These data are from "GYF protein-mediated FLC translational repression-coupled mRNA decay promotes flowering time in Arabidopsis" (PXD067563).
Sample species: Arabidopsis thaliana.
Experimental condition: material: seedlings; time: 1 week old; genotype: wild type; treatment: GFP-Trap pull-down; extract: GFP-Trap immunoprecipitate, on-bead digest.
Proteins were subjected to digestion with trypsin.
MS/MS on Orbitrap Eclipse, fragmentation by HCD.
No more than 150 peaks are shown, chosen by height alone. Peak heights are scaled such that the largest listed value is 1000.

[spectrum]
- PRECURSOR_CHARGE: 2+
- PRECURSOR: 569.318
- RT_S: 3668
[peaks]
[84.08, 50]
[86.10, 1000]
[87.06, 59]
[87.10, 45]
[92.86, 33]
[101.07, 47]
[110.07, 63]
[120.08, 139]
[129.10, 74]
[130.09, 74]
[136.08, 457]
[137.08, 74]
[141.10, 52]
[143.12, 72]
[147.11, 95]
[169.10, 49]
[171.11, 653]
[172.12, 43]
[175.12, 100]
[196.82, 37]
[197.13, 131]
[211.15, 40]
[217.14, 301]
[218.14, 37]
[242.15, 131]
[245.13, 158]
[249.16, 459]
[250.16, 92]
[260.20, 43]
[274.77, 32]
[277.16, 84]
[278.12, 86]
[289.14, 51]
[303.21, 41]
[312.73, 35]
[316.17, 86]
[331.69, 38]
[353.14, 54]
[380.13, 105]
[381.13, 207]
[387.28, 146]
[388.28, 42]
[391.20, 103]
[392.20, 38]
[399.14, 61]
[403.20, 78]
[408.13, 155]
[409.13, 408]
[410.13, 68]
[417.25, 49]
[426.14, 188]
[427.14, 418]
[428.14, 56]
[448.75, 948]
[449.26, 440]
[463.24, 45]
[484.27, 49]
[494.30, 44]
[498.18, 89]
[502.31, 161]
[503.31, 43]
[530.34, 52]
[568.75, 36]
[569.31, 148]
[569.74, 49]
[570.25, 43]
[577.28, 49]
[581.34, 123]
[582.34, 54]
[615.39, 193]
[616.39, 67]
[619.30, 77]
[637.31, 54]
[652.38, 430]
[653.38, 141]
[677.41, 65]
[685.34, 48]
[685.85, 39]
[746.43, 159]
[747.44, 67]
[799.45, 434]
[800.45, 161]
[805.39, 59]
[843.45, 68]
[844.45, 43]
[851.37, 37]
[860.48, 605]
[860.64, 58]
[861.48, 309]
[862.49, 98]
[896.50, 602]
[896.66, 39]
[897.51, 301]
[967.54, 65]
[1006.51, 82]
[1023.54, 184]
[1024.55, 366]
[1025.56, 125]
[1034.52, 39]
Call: LGAPFASSFLK (0.99)
PTMs: none; Formula: C55H84N12O14; Monoisotopic mass: 1136.6230 Da; Explained intensity: 51%; Cleavages seen: 9 of 10; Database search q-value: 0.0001; Precursor neutral mass: 1136.621 Da; Order taken from the database: S8-F9
Labelled peaks: [(147.11, "y1"), (260.20, "y2"), (494.30, "y4"), (581.34, "y5"), (652.38, "y6"), (799.45, "y7"), (896.50, "y8"), (448.75, "y8++"), (967.54, "y9"), (484.27, "y9++"), (1024.55, "y10"), (171.11, "b2"), (242.15, "b3"), (129.10, "y1-H2O"), (130.09, "y1-NH3"), (143.12, "a2"), (141.10, "int. AP-CO"), (169.10, "int. AP"), (217.14, "int. PF-CO"), (245.13, "int. PF"), (316.17, "int. APF"), (403.20, "int. PFAS"), (637.31, "int. PFASSF"), (84.08, "imm(K-NH3)"), (86.10, "imm(L/I)"), (120.08, "imm(F)"), (87.10, "imm(L/I) isotope"), (172.12, "b2 isotope"), (218.14, "int. PF-CO isotope"), (449.26, "y8++ isotope"), (582.34, "y5 isotope"), (653.38, "y6 isotope"), (800.45, "y7 isotope"), (897.51, "y8 isotope"), (1025.56, "y10 isotope")]
Likely also present: IYNMIDVLR (2+, m/z 568.81): y1 175.12, b2 277.16, y3 387.28, b3 391.20, y4 502.31, y5 615.39, y6 746.43, y7 860.48, y8 1023.54